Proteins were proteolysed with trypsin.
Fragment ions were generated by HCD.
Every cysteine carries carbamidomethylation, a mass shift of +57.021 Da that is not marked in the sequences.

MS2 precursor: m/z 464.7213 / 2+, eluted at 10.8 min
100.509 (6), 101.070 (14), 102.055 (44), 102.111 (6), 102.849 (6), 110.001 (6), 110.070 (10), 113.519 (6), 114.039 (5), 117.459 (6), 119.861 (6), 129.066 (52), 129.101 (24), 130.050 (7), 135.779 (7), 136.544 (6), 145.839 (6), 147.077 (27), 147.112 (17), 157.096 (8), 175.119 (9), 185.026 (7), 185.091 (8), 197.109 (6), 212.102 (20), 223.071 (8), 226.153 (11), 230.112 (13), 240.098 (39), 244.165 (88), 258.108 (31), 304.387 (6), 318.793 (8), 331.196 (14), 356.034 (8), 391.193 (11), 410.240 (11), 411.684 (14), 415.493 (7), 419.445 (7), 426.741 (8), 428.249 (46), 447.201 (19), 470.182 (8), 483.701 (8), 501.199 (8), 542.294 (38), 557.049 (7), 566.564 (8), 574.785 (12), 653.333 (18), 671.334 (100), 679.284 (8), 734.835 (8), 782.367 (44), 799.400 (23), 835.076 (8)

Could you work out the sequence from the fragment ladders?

The precursor ion at m/z 464.7213 carries charge 2+, so its neutral mass is 927.428 Da.

Series: y; read from: C-terminus; start: water plus a proton (19.018):
y1 147.112: +128.094 = K
y2 244.165: +97.053 = P
y3 331.196: +87.031 = S
y4 428.249: +97.053 = P
y5 542.294: +114.045 = N
y6 671.334: +129.040 = E
y7 799.400: +128.066 = Q
Last y ion to MH+: 129.04 = a mass that would fit E

Series: b; read from: N-terminus; start: a proton (1.007):
b1 130.050: +129.043 = a mass that would fit E
b2 258.108: +128.058 = Q
b4 501.199: +243.091 = a gap, perhaps D + Q, or E + N, or G + W

Sequence with mass gaps: [129.043]QENPSPK.

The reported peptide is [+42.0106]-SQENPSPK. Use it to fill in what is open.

[+42.0106]-S accounts for the 129.043 gap (calc. 129.043).
Whole peptide: calculated 927.430 Da, measured 927.428.

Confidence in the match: 0.99
Annotated peaks:
147.11 y1
244.17 y2
331.20 y3
428.25 y4
542.29 y5
671.33 y6
799.40 y7
130.05 b1
258.11 b2
501.20 b4
129.10 y1-18
226.15 y2-18
410.24 y4-18
653.33 y6-18
782.37 y7-17
391.19 y7-18^2
240.10 b2-18
102.06 a1
230.11 a2
157.10 PS-28 internal
185.09 PS internal
212.10 NP internal
101.07 immonium Q